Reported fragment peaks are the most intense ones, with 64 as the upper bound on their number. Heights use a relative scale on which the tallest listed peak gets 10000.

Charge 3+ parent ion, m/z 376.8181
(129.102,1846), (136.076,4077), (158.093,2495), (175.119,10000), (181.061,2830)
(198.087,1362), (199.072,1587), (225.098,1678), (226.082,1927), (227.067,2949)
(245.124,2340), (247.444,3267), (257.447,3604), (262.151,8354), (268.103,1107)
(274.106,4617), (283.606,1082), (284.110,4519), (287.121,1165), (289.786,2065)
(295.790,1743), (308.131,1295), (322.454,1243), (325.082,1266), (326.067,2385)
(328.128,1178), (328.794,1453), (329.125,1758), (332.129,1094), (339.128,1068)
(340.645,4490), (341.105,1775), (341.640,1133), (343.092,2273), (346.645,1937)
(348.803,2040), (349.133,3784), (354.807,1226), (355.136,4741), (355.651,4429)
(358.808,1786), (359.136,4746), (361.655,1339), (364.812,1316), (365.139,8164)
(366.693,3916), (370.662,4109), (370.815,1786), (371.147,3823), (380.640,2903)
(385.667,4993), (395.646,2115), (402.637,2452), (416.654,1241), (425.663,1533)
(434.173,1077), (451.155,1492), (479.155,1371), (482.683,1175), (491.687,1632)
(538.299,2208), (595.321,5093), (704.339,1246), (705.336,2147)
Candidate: QDDHGYISR, carrying a calcium ion in place of two protons (+37.947 Da) at an undetermined site
ID confidence: probable, 90%
Protein match: Alpha-crystallin A chain (CRYAA, P02489) | Protein positions: 104-112 | Species: Homo sapiens | Measured neutral mass: 1127.432 Da
Peak assignments:
175.119: y1
262.151: y2
538.299: y4
595.321: y5
366.693: y6^2
295.790: y7^3
158.093: y1-NH3
245.124: y2-NH3
434.173: y7-H2O^2
491.687: y8-H2O^2
226.082: b2-H2O
227.067: b2-NH3
370.815: p-H2O^3
371.147: p-NH3^3
136.076: immonium Y

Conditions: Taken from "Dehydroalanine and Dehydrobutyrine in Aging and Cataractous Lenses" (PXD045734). Species sampled: Homo sapiens. Recorded for this sample: material: lens fiber cells; extract: urea-insoluble fraction. The protease used was trypsin. Recorded with HCD fragmentation (instrument: Q Exactive).